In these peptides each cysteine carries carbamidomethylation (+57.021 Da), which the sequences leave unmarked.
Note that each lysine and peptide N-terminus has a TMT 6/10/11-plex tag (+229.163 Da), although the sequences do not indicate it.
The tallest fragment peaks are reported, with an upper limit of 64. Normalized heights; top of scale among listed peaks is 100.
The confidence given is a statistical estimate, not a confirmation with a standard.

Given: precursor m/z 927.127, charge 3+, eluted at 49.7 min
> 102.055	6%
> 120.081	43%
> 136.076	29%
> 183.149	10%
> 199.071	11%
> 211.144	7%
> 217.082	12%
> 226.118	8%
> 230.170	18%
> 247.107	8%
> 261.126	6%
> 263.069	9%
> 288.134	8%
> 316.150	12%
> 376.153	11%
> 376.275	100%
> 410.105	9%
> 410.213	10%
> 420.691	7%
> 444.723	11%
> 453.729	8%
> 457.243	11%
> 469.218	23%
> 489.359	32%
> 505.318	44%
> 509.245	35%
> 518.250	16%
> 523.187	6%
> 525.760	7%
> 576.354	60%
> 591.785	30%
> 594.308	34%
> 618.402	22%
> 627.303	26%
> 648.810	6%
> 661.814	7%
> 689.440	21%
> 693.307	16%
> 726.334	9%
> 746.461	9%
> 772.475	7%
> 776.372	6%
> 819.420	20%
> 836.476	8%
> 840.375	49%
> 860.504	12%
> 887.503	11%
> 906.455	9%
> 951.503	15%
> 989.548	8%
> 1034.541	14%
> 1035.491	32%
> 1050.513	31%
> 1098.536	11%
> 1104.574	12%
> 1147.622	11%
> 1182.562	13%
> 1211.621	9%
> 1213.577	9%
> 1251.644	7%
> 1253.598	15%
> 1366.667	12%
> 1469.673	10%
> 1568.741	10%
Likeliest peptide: GYGSPQSEFASEVLM(ox)DM(ox)LAEK
Conf.: very high, 99%
Monoisotopic mass: 2778.3498 Da
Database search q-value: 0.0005
Observed mass: 2778.359 Da
Residues whose order the peaks leave open: G1-S4, P5-Q6, S11-E12
Identified fragments: 376.275 y1 | 505.318 y2 | 576.354 y3 | 689.440 y4 | 836.476 y5 | 951.503 y6 | 1098.536 y7 | 1211.621 y8 | 594.308 b4 | 819.420 b6 | 906.455 b7 | 1035.491 b8 | 1182.562 b9 | 1253.598 b10 | 1469.673 b12 | 1568.741 b13 | 772.475 y5-CH4SO | 887.503 y6-CH4SO | 1034.541 y7-CH4SO | 1147.622 y8-CH4SO | 199.071 int. SE-H2O | 217.082 int. SE | 226.118 int. PQ | 261.126 int. LM(ox) | 263.069 int. M(ox)D | 316.150 int. SEV | 376.153 int. LM(ox)D | 410.105 int. M(ox)DM(ox) | 523.187 int. LM(ox)DM(ox) | 102.055 E immonium | 120.081 F immonium | 136.076 Y immonium | 230.170 intact tag

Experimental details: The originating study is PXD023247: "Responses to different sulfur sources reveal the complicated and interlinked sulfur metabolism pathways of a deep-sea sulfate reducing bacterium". Source organism: Oceanidesulfovibrio marinus. The sample: run type: fraction series; strain: CS1; material: cells. The proteins underwent trypsin digestion. Measured on Q Exactive Plus (HCD).